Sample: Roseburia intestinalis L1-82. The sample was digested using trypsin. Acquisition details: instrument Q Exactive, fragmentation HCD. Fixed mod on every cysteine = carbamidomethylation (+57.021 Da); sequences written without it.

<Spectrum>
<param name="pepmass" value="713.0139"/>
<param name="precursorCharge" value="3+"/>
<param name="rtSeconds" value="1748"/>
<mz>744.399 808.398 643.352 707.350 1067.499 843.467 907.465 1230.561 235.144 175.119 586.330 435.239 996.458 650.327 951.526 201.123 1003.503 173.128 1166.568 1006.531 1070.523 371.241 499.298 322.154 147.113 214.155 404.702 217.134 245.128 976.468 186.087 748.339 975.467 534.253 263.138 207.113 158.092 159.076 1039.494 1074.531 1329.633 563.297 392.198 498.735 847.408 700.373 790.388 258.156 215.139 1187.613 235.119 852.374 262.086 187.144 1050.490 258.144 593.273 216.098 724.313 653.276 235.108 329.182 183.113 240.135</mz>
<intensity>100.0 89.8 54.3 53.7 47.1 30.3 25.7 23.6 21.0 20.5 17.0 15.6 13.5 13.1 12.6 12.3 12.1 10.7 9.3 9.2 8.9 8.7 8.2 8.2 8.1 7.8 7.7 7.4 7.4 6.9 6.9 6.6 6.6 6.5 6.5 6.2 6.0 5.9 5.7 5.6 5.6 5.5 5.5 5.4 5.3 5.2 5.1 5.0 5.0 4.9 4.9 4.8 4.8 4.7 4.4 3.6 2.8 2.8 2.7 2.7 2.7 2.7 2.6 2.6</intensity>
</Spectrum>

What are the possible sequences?
- KSPFFM(+15.99)NAGAYVTGSQLM(+15.99)R (secure)

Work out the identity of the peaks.
744.40 y(7)-CH4SO; 808.40 y(7); 643.35 y(6)-CH4SO; 707.35 y(6); 1067.50 b(10); 843.47 y(8)-CH4SO; 907.47 y(8); 1230.56 b(11); 235.14 internal YV-CO; 175.12 y(1); 586.33 y(5)-CH4SO; 435.24 y(3); 996.46 b(9); 650.33 y(5); 201.12 internal VT; 1003.50 b(10)-CH4SO; 173.13 internal VT-CO; 1166.57 b(11)-CH4SO; 1006.53 y(9)-CH4SO; 1070.52 y(9); 371.24 y(3)-CH4SO; 499.30 y(4)-CH4SO; 322.15 y(2); 404.70 y(7)++; 217.13 internal PF-CO; 245.13 internal PF; 186.09 internal NA; 534.25 b(10)++; 263.14 internal YV; 207.11 internal AY-CO; 158.09 y(1)-NH3; 159.08 internal TG; 1329.63 b(12); 563.30 y(4); 392.20 internal PFF; 498.74 b(9)++; 790.39 y(7)-H2O; 258.16 y(2)-CH4SO; 262.09 internal M(+15.99)N; 258.14 internal VTG; 216.10 internal SQ; 724.31 internal PFFM(+15.99)NA; 653.28 internal PFFM(+15.99)N; 235.11 internal AY; 329.18 internal SQL; 183.11 internal VT-H2O; 240.14 internal VTG-H2O

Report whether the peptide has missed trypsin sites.
Cleavage did not occur after K1; the total is 1.

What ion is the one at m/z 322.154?
The ion y(2) accounts for m/z 322.154: the last 2 residues (MR), charge 1+.

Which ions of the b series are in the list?
b9, b10, b11 and b12.